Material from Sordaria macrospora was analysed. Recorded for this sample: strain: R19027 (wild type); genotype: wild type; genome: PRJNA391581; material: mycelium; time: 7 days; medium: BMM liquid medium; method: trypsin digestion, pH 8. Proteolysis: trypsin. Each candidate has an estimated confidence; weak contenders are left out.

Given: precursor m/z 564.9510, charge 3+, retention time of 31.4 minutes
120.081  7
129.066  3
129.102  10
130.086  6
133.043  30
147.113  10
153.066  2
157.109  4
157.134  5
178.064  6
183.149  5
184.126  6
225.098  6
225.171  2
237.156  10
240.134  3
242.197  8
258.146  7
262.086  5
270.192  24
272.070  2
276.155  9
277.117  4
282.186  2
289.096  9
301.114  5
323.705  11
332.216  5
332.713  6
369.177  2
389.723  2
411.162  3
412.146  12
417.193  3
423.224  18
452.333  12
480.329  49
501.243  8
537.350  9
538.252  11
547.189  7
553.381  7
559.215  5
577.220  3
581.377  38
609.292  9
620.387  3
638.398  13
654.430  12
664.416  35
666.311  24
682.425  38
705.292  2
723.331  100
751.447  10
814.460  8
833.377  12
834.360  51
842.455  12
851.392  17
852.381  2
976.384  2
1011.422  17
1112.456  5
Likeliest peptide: RIPLTTC(+57.02)QGGADFEK
Reliability: 99%
Precursor mass error: +0.6 ppm
Matched intensity: 81%
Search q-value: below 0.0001
Protein: Vacuolar protein sorting/targeting protein 10 (SMACR_04327, A0A8S9A505)
Protein's organism: Sordaria macrospora
Ion assignments:
147.113: y1
276.155: y2
423.224: y3
538.252: y4
609.292: y5
666.311: y6
723.331: y7
851.392: y8
1011.422: y9
270.192: b2
184.126: b3^2
480.329: b4
581.377: b5
682.425: b6
842.455: b7
129.102: y1-18
130.086: y1-17
258.146: y2-18
833.377: y8-18
834.360: y8-17
417.193: y8-18^2
282.186: b5-18^2
664.416: b6-18
332.713: b6-18^2
242.197: a2
452.333: a4
553.381: a5
654.430: a6
814.460: a7
129.066: int. GA
262.086: int. TC(+57.02)
277.117: int. FE
289.096: int. C(+57.02)Q
301.114: int. GGAD
120.081: imm(F)
133.043: imm(C(cam))